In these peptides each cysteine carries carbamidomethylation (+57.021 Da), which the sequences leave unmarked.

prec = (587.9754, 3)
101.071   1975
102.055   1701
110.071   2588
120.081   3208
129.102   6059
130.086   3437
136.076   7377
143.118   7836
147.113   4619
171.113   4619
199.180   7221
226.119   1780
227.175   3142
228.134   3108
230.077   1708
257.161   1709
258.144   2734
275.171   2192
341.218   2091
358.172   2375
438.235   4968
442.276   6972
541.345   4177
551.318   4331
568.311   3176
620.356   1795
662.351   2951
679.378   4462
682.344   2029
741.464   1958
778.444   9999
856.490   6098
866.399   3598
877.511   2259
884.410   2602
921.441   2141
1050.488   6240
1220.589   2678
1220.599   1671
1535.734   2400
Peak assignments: y1 (147.113), y5 (620.356), y8 (921.441), y9 (1050.488), y11 (1220.589), y14 (1535.734), b2 (227.175), y1-H2O (129.102), y1-NH3 (130.086), a2 (199.180), Imm-E (102.055)
Sequences that fit: {"ILESVGIEADDVRMSK": "90%"}
Elemental formula: C74H128N20O27S | Theoretical neutral mass: 1760.8978 Da | Backbone bonds with an ion: 6 of 15 | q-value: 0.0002 | Source protein: Large ribosomal subunit protein P2 (rplp2b, A7E2K4) | Order not shown by the fragments: E3-V5, G6-I7, A9-D11, V12-S15
Looks chimeric with: NKDPLNDSVVQLYQK, charge 3, m/z 587.64; its peaks: y2 (275.171), b3 (358.172), y3 (438.235), y4 (551.318), b5 (568.311), y5 (679.378), y6 (778.444), y7 (877.511), b8 (884.410)

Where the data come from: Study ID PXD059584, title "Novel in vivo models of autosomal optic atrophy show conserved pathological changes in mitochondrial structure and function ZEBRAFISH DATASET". Species: Danio rerio. Sample conditions: material: larval heads. Digestion protease: trypsin. Instrument: Q Exactive. Fragment peaks have been charge-reduced to 1+ wherever their charge could be determined.